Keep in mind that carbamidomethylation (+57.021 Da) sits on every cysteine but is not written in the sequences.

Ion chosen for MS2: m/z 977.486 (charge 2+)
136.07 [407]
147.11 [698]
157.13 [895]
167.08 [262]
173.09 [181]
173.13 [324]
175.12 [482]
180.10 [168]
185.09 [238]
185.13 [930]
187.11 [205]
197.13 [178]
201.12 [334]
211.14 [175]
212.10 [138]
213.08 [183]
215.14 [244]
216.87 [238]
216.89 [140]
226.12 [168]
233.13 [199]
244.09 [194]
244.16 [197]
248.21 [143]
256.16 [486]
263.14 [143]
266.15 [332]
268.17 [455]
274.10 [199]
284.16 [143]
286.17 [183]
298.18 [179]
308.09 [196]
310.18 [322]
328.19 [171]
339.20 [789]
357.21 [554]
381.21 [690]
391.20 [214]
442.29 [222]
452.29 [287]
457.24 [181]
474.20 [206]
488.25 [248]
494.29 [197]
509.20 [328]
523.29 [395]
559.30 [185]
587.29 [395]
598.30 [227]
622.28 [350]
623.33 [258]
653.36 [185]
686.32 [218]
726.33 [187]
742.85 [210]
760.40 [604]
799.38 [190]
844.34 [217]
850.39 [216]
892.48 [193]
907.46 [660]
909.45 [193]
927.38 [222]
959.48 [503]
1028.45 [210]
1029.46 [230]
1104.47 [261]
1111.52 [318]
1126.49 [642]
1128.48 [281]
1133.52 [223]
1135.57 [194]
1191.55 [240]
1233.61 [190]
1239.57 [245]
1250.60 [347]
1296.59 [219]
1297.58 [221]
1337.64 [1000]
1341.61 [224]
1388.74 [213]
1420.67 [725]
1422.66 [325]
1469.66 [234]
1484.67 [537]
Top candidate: AIATLM(ox)SDEVFHEIAYK
Certainty: 99%
Modifications: oxidation on M6 | Chemical formula: C88H136N20O28S | Calculated monoisotopic mass: 1952.9554 Da | Share of listed intensity explained: 43% | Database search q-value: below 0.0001 | Protein's organism: Danio rerio | Stretches of unproven order: A1-I2, E9-V10
Peaks accounted for: immonium Y (136.07), y1 (147.11), a2 (157.13), b2 (185.13), b3 (256.16), int IAT-H2O (268.17), int IAT (286.17), y2 (310.18), b4-H2O (339.20), b4 (357.21), y3 (381.21), b5-H2O (452.29), y4 (494.29), y5 (623.33), y12^2+ (742.85), y6 (760.40), y13^2+ (799.38), y7 (907.46), y9 (1135.57), y10 (1250.60), y11 (1337.64), y12-CH4SO (1420.67), y12 (1484.67)

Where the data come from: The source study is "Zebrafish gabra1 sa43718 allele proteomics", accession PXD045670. The sample derives from Danio rerio. Conditions of this sample: material: whole brain homogenate. The sample was digested using trypsin. Spectrometer: Q Exactive.